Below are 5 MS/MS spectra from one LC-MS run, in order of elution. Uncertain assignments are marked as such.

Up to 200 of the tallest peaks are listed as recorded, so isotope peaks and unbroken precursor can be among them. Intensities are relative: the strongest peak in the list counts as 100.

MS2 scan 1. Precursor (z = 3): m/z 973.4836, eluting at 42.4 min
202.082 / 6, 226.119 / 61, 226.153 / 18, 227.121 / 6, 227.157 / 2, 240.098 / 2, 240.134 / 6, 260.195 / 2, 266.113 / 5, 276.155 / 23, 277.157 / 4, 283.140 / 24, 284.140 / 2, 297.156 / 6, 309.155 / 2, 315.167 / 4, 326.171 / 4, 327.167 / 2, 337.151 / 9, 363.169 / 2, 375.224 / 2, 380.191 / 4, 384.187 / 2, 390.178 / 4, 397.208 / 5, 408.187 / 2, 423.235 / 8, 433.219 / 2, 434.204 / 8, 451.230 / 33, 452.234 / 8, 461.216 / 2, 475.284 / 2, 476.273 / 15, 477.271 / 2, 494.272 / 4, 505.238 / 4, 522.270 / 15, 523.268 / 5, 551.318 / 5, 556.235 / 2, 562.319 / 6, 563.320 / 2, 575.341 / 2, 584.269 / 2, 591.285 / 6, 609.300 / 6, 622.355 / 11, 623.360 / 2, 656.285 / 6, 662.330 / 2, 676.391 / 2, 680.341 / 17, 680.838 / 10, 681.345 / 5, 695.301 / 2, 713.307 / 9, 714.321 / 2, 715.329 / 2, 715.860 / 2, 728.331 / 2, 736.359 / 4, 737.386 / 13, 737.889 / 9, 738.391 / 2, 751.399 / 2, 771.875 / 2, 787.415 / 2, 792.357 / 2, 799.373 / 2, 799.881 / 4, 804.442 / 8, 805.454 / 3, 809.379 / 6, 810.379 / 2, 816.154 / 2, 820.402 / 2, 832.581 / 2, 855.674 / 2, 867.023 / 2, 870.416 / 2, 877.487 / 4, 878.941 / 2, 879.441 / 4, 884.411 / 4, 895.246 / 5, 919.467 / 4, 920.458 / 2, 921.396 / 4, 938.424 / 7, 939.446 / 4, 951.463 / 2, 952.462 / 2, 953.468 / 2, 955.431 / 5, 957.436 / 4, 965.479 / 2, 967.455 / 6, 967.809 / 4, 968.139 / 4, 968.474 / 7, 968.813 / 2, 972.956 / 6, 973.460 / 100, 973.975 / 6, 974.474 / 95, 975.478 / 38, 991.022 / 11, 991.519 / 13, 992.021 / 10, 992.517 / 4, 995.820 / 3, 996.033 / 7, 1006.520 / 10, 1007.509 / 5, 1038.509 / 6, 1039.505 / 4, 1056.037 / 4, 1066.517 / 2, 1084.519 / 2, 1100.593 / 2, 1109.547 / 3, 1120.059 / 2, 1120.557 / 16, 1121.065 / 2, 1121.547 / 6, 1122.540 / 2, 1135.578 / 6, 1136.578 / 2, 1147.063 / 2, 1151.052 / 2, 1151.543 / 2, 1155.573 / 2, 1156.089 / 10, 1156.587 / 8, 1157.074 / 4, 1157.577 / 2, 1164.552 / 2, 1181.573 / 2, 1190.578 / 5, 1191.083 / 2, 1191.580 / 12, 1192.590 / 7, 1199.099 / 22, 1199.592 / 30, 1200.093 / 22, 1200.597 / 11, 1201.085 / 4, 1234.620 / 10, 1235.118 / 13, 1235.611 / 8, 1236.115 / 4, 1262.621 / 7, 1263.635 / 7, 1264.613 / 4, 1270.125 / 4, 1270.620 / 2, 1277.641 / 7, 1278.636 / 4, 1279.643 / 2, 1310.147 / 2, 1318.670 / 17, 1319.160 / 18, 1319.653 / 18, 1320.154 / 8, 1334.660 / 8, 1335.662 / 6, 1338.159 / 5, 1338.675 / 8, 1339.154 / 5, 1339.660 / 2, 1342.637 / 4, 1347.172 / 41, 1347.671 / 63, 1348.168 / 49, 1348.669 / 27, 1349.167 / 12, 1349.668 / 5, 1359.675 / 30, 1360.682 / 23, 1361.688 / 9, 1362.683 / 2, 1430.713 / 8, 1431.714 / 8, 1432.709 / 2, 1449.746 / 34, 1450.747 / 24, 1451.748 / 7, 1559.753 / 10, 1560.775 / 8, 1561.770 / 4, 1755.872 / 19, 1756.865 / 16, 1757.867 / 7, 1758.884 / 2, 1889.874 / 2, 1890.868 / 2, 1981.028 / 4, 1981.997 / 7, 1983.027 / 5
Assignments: y2 +KE 276.16 | y3 +V 375.22 | y4 +T 476.27 | y5 +V 575.34 | y6 +T 676.39 | y7 +Q 804.44 | y8 +D 919.47 | y9 +S 1006.52 | y10 +N 1120.56 | y11 +A 1191.58 | y12 +A 1262.62 | y14 +AP 1430.71 | y14^2+ 715.86 | y17 +PVE 1755.87 | y19 +PK 1981.03 | y19^2+ 991.02 | y21^2+ +EE 1120.06 | y22^2+ +A 1155.57 | y23^2+ +S 1199.10 | y24^2+ +A 1234.62 | y25^2+ +A 1270.13 | y26^2+ +P 1318.67 | y26^3+ 879.44 | y27^2+ +G 1347.17 | b2 +[Delta:H(2)C(2)]-AQ 226.12 | b3 +G 283.14 | b4 +P 380.19 | b5 +A 451.23 | b6 +A 522.27 | b7 +S 609.30 | b8 +A 680.34 | b9 +E 809.38 | b10 +E 938.42 | b14 1359.68 | b16 +EA 1559.75 | y7-NH3 787.42 | y22-NH3^2+ 1147.06 | y23-NH3^2+ 1190.58 | y26-NH3^2+ 1310.15 | y27-H2O^2+ 1338.16 | b3-NH3 266.11 | b4-NH3 363.17 | b5-H2O 433.22 | b5-NH3 434.20 | b6-NH3 505.24 | b7-H2O 591.29 | b8-H2O 662.33 | b9-NH3 792.36 | b10-NH3 921.40 | b14-NH3 1342.64 | b15-NH3^2+ 736.36 | b16-NH3^2+ 771.88 | b17-NH3^2+ 820.40 | b21-H2O 1982.00 | b26-H2O^2+ 1263.64 | a5 423.24 | a6 494.27 | precursor-NH3^3+ 967.81 | int. NS 202.08 | int. PK 226.15 | int. PAA 240.13 | int. GPAA 297.16 | int. PVE 326.17 | int. PAAS 327.17 | int. PVEA 397.21 | int. PKPVE 551.32 | int. PAANSD 556.24 | int. PKPVEA 622.36 | b2 13C 227.12 | int. PK 13C 227.16 | y2 13C 277.16 | b3 13C 284.14 | b5 13C 452.23 | b6 13C 523.27 | int. PKPVEA 13C 623.36 | b8 13C 681.35 | b9 13C 810.38 | precursor-NH3^3+ 13C 968.14 | precursor-NH3^3+ 13C2 968.47 | precursor-NH3^3+ 13C3 968.81 | y19^2+ 13C 991.52 | y19^2+ 13C2 992.02 | y19^2+ 13C3 992.52 | y23-NH3^2+ 13C 1191.08 | y11 13C 1192.59 | y23^2+ 13C 1199.59 | y23^2+ 13C2 1200.09 | y23^2+ 13C3 1200.60 | y24^2+ 13C 1235.12 | y24^2+ 13C2 1235.61 | y24^2+ 13C3 1236.12 | y25^2+ 13C 1270.62 | y26^2+ 13C 1319.16 | y26^2+ 13C2 1319.65 | y26^2+ 13C3 1320.15 | y27^2+ 13C 1347.67 | y27^2+ 13C2 1348.17 | y27^2+ 13C3 1348.67 | b14 13C 1360.68 | b14 13C2 1361.69 | b14 13C3 1362.68 | y14 13C 1431.71 | y14 13C2 1432.71 | y17 13C 1756.87 | y17 13C2 1757.87 | y17 13C3 1758.88
Putative peptide: [Delta:H(2)C(2)]-AQGPAASAEEPKPVEAPAANSDQTVTVKE - 0.90

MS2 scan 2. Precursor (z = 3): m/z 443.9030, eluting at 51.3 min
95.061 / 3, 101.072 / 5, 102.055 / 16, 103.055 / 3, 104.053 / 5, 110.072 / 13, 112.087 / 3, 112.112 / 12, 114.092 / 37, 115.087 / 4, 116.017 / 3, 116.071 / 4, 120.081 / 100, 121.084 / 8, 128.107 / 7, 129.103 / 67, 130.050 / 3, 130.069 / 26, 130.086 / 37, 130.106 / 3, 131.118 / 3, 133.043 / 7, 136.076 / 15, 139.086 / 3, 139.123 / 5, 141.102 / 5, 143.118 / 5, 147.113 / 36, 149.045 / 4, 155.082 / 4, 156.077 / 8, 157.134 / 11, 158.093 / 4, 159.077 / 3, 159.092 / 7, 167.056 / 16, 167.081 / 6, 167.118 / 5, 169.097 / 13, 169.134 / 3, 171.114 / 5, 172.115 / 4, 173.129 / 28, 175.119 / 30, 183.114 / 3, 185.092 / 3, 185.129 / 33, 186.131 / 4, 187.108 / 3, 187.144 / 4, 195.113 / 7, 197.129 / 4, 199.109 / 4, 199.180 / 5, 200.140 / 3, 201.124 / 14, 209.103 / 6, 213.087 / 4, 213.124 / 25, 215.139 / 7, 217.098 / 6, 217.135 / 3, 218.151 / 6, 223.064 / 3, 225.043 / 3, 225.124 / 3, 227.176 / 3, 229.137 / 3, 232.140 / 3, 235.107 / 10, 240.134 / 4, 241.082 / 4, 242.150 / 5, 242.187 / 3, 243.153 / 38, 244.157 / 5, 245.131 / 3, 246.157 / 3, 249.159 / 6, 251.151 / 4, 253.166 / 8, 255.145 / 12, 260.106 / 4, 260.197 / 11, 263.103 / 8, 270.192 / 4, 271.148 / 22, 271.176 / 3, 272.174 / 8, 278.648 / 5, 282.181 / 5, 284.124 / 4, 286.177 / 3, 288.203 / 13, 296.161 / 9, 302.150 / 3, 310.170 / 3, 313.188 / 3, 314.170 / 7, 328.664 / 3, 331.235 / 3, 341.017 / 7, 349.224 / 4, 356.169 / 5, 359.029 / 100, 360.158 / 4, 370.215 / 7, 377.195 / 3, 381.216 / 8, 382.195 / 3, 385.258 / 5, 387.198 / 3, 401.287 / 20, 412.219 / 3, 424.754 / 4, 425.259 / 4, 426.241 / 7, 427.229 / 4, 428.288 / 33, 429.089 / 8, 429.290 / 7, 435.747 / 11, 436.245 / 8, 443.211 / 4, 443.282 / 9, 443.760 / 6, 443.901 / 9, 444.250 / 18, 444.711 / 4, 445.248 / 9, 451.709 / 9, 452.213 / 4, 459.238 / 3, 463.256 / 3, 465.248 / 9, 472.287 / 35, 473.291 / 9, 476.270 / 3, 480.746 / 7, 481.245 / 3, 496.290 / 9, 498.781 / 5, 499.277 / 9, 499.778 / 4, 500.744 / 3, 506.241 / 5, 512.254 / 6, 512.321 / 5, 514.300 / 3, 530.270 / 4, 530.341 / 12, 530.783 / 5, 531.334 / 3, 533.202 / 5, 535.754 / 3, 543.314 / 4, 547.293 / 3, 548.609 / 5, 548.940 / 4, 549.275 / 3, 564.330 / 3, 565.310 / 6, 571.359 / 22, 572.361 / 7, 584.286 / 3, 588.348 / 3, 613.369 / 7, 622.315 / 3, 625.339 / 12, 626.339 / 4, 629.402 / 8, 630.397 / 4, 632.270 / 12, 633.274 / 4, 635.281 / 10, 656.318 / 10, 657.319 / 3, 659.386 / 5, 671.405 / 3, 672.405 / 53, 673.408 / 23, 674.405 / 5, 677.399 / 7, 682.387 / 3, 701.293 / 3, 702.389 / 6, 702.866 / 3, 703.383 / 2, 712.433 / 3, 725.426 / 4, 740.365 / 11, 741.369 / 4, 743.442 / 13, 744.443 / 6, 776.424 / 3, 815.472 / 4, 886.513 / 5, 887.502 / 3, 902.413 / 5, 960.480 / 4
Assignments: y1 +K 147.11 | y2 +L 260.20 | y3 +A 331.24 | y4 +P 428.29 | y5 +D 543.31 | y6 +K 671.41 | y8 +C[Carbamidomethyl]E 960.48 | y8^2+ 480.75 | b2 +[Delta:H(2)C(2)]-IM 271.15 | b3 +V 370.22 | b7 902.41 | b7^2+ 451.71 | b9^2+ +PA 535.75 | y1-H2O 129.10 | y1-NH3 130.09 | y2-H2O 242.19 | a1 112.11 | a2 243.15 | precursor^3+ 443.90 | E immonium 102.06 | M immonium 104.05 | C(cam) immonium 133.04 | a2 13C 244.16 | y4 13C 429.29 | b7^2+ 13C 452.21 | y8^2+ 13C 481.25
Putative peptide: [Delta:H(2)C(2)]-IMVC[Carbamidomethyl]EKDPALK - 0.85; alternatively anything else - 0.15

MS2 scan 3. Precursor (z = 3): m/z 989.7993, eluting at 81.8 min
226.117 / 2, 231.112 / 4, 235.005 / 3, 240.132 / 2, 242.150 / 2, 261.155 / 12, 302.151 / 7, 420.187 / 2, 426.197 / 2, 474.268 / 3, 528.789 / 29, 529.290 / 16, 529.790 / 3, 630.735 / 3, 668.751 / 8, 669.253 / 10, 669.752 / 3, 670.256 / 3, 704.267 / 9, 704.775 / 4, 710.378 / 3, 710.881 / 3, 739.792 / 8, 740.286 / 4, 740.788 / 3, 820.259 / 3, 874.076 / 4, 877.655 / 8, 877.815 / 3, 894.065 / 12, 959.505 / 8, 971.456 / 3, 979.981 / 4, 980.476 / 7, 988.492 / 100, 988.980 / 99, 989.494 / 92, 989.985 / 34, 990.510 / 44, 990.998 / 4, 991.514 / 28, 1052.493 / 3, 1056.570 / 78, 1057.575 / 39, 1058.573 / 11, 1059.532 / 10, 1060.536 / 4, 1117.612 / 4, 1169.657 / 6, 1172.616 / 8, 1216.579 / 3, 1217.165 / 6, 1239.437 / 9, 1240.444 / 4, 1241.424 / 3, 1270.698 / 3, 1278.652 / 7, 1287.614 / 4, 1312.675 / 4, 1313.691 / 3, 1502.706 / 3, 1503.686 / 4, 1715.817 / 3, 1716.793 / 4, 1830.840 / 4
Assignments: y9 959.51 | y10 +P 1056.57 | y10^2+ 528.79 | y11 +L 1169.66 | y12 +T 1270.70 | b4 420.19 | b11 1239.44 | y23-H2O^2+ 1216.58 | int. PAA 240.13 | y10^2+ 13C 529.29 | y10^2+ 13C2 529.79 | y10 13C 1057.58 | y10 13C2 1058.57 | b11 13C 1240.44
Putative peptide: FGQSPSC[Carbamidomethyl]AC[Carbamidomethyl]EDPAAAFTLPPDVATSTLR via the M+1 peak - 0.60; alternatively anything else - 0.40

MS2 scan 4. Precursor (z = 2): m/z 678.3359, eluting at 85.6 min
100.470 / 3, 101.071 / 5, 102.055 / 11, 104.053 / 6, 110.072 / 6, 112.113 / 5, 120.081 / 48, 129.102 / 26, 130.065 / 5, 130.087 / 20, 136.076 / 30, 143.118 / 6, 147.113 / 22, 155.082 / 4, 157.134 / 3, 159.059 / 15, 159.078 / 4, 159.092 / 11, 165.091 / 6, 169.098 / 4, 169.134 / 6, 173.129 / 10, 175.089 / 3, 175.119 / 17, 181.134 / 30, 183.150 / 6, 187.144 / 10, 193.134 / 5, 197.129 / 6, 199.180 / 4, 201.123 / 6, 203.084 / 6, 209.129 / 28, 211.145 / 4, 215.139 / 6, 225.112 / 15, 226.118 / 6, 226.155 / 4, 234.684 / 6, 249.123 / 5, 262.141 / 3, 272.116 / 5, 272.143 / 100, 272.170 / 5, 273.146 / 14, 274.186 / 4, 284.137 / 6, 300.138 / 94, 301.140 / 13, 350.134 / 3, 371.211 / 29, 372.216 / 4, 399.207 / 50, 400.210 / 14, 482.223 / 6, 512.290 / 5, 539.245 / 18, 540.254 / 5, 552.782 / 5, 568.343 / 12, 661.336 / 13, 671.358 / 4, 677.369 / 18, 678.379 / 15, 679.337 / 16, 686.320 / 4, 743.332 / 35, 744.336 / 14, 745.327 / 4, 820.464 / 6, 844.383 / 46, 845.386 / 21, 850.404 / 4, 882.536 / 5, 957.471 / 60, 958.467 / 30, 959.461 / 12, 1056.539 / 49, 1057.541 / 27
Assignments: y1 +K 147.11 | y2 +D 262.14 | y4 +GY 482.22 | y5 +G 539.25 | y6 +F 686.32 | y7 +G 743.33 | y8 +T 844.38 | y9 +L 957.47 | y10 +V 1056.54 | b2 +[Delta:H(2)C(2)]-C[Carbamidomethyl]L 300.14 | b3 +V 399.21 | b4 +L 512.29 | y1-H2O 129.10 | y1-NH3 130.09 | a1 159.06 | a2 272.14 | a3 371.21 | int. TG 159.08 | int. LT-CO 187.14 | int. LT-H2O 197.13 | int. LT 215.14 | F immonium 120.08 | Y immonium 136.08 | a2 13C 273.15 | b2 13C 301.14 | a3 13C 372.22 | b3 13C 400.21 | y7 13C 744.34 | y8 13C 845.39 | y9 13C 958.47 | y10 13C 1057.54
Putative peptide: [Delta:H(2)C(2)]-C[Carbamidomethyl]LVLTGFGGYDK - 0.85; alternatively anything else - 0.15

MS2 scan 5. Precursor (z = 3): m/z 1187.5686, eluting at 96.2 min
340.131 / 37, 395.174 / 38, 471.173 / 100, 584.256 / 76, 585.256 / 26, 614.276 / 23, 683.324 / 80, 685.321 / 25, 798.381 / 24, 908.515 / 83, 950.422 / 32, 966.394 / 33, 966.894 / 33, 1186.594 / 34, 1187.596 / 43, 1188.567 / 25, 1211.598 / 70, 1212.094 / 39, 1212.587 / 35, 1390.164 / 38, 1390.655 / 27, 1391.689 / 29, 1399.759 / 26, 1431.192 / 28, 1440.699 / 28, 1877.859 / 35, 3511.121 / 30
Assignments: y8 908.52 | y22^2+ 1211.60 | y26^2+ 1390.16 | b3 +C[Pyro-carbamidomethyl]PV 340.13 | b4 +M 471.17 | b5 +L 584.26 | b6 +V 683.32 | y27-NH3^2+ 1431.19 | b5 13C 585.26 | y22^2+ 13C 1212.09 | y22^2+ 13C2 1212.59 | y26^2+ 13C 1390.66
Putative peptide: C[Pyro-carbamidomethyl]PVMLVVGDNAPAEDGVVEC[Carbamidomethyl]NSKLDPTTTTFLK - 0.40; alternatively anything else - 0.60

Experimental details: The study's record names Homo sapiens and Mus musculus. Experimental condition: strain: hiPSC-derived induced neurons; material: induced neurons; time: 3 weeks; extract: postsynaptic density fraction. enzyme=trypsin. Spectra were recorded on Q Exactive using HCD fragmentation.